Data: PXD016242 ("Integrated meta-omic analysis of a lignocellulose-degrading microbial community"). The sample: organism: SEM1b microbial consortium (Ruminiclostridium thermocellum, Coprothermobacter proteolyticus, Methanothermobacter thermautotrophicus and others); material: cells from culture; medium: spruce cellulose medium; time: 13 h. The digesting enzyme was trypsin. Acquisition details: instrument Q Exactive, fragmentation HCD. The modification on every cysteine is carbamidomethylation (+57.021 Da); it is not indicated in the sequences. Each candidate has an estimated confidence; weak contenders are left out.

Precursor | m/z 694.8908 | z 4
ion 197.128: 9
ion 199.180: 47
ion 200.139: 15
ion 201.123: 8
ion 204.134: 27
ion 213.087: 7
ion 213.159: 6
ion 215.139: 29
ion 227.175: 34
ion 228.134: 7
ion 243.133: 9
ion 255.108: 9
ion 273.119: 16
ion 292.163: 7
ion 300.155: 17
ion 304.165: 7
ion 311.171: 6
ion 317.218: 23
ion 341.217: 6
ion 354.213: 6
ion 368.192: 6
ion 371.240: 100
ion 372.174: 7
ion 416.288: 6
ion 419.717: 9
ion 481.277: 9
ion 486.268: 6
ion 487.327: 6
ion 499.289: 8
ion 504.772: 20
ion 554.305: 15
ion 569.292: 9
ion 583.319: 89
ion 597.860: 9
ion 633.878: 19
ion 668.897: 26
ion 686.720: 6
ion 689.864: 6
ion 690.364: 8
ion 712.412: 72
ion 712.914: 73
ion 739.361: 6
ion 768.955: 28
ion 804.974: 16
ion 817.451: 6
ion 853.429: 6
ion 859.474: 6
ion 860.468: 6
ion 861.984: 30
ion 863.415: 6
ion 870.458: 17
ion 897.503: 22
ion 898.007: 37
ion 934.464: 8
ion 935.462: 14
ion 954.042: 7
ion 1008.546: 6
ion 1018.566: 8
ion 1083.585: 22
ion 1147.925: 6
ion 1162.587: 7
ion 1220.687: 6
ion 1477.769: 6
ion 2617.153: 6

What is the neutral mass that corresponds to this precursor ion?
Taking the proton mass 1.00728 off the m/z and then multiplying by 4 gives 2775.534 Da.

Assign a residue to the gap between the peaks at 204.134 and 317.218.
The distance between the peaks is 113.084, which fits the residue mass of leucine or isoleucine (L/I), 113.084.

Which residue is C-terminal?
Residue: lysine (K).

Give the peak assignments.
- 199.18: a2+
- 204.13: y2+
- 227.18: b2+
- 255.11: int GNT-H2O
- 273.12: int GNT
- 300.16: int IAD
- 317.22: y3+
- 341.22: int AVAV
- 372.17: int IEE
- 416.29: y4+
- 481.28: b5-H2O+
- 487.33: y5+
- 499.29: b5+
- 597.86: y11++
- 668.90: y13++
- 712.41: y14++
- 712.91: y14++ isotope
- 768.96: y15++
- 853.43: b8-NH3+
- 861.98: y17++
- 870.46: b8+
- 897.50: y18++
- 898.01: y18++ isotope
- 954.04: y19++
- 1018.57: y20++

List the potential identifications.
LLGNTIEEIADAISAAFRPHAVAVIGK
P(correct): 0.99

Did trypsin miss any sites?
None present.

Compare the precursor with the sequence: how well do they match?
The expected m/z is 694.8894, making the error +2.1 ppm.

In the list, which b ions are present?
b2, b5 and b8.